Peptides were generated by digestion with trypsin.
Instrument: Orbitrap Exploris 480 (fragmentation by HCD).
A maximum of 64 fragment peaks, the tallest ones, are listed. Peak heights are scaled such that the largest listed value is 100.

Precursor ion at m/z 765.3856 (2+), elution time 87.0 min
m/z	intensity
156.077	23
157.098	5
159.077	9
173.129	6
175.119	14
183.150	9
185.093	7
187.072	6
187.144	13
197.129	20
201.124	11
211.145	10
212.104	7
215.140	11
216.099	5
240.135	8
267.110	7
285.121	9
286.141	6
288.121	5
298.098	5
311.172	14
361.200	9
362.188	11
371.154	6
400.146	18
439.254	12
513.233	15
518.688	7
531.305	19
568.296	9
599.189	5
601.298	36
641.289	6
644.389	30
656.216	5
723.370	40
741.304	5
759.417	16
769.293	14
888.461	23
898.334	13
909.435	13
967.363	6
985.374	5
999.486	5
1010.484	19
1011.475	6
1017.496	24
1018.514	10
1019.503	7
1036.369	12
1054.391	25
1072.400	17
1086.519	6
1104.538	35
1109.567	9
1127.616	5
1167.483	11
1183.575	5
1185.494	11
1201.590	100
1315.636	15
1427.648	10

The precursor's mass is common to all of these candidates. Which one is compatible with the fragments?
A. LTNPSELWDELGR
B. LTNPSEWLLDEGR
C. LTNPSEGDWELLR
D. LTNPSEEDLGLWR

D - LTNPSEEDLGLWR. Matched b and y ions per candidate: 8 for A, 8 for B, 8 for C and 12 for D.

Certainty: 99%
Marked peaks: internal PS-CO = 157.098, y1 = 175.119, internal PS = 185.093, a2 = 187.144, b2-H2O = 197.129, internal NP = 212.104, b2 = 215.140, internal TN = 216.099, internal DLG = 286.141, b3-H2O = 311.172, y2 = 361.200, y4 = 531.305, y10++ = 601.298, y5 = 644.389, y6 = 759.417, y7 = 888.461, y8-H2O = 999.486, y8 = 1017.496, y9-H2O = 1086.519, y9 = 1104.538, y10-H2O = 1183.575, y10 = 1201.590, y11 = 1315.636